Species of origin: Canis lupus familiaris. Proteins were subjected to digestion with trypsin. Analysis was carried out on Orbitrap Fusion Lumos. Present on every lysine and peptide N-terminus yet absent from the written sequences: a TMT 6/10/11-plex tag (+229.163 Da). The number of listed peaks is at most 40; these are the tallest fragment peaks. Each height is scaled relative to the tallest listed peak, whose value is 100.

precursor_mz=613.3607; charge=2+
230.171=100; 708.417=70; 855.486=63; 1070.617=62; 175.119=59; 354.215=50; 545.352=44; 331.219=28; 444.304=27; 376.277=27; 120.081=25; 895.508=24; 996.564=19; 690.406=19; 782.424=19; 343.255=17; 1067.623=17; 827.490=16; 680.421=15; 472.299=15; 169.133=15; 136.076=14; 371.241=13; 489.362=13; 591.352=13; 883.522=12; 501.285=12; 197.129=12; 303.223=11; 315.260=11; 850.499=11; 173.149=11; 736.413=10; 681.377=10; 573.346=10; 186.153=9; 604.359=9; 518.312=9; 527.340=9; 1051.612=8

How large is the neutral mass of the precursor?
By the relation M = (m/z − 1.00728) × 2, M is 1224.707 Da.

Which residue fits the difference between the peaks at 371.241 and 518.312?
Subtraction gives 147.071, which matches the residue mass of phenylalanine (F) (147.068).

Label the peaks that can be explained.
ion	m/z
imm F	120.081
imm Y	136.076
int. PV-CO	169.133
y1+	175.119
int. PV	197.129
tag ion	230.171
a1+	303.223
b1+	331.219
y3-NH3+	354.215
y3+	371.241
b2+	444.304
y4-NH3+	501.285
y4+	518.312
b3-H2O+	527.340
b3+	545.352
prec-H2O++	604.359
a4+	680.421
y5+	681.377
b4-H2O+	690.406
b4+	708.417
y6+	782.424
a5+	827.490
b5+	855.486
y7+	895.508
b7+	1051.612

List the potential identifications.
#1 TITYFPVR (prob. 0.99)

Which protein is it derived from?
Glutathione S-transferase (A0A8C0NVB3), residues 26 to 33 (other genes whose proteins hold it: 6).

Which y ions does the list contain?
y1, y3, y4, y5, y6 and y7.

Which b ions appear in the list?
b1, b2, b3, b4, b5 and b7.

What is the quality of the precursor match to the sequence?
The theoretical value, m/z 613.3608, yields a relative error of -0.1 ppm.